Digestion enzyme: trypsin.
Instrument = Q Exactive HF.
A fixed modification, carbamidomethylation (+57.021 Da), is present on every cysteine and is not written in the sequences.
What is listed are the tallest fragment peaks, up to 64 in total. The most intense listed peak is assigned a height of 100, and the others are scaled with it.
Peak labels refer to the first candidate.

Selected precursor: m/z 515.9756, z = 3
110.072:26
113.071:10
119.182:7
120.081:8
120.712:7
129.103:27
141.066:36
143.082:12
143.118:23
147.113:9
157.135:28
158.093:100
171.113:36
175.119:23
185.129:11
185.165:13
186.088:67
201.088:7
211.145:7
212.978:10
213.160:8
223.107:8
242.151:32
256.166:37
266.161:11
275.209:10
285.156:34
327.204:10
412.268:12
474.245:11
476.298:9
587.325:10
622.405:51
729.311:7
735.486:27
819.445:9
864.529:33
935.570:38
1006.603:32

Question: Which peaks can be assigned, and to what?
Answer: 158.093: a2; 186.088: b2; 622.405: y5; 935.570: y8; 256.166: int AAL; 171.113: int AV; 285.156: b3; 864.529: y7; 1006.603: y9; 242.151: int AVA; 157.135: int AL-CO; 129.103: y1-H2O; 735.486: y6; 110.072: imm. H; 143.118: int AV-CO; 412.268: y3; 143.082: int AA; 266.161: int HK; 185.129: int AL; 327.204: int AALA; 275.209: y2; 147.113: y1; 476.298: int PLHK; 201.088: int AE; 211.145: int LP

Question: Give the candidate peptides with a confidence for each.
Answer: NAVAALAAELPLHKK (0.99)